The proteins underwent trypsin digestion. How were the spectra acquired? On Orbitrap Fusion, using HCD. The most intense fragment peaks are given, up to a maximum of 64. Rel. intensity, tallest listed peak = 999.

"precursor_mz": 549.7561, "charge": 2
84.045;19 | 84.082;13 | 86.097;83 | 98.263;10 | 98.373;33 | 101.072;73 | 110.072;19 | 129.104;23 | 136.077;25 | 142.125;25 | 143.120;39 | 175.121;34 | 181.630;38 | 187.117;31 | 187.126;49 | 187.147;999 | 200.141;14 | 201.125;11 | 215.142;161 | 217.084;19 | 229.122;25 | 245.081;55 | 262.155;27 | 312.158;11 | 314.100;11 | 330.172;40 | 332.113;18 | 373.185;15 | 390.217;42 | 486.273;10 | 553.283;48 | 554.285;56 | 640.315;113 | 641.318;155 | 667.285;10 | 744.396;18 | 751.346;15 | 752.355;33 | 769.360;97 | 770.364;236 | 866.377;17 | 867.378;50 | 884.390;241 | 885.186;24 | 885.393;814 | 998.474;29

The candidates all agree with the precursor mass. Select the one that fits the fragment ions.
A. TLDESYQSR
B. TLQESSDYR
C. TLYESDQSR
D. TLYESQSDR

TLDESYQSR, choice A. b and y ions matched: 9 for A, 3 for B, 5 for C and 3 for D.

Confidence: 99%
Matched peaks: y1 175.121, y2 262.155, y3 390.217, y4 553.283, y5 640.315, y6 769.360, y7 884.390, b2 215.142, b3 330.172, y6-H2O 751.346, y7-H2O 866.377, b3-H2O 312.158, a2 187.147, internal LD-CO 201.125, internal ES 217.084, internal LD 229.122, internal DE 245.081, internal DES 332.113, immonium E-H2O 84.045, immonium L/I 86.097, immonium Q 101.072, immonium Y 136.077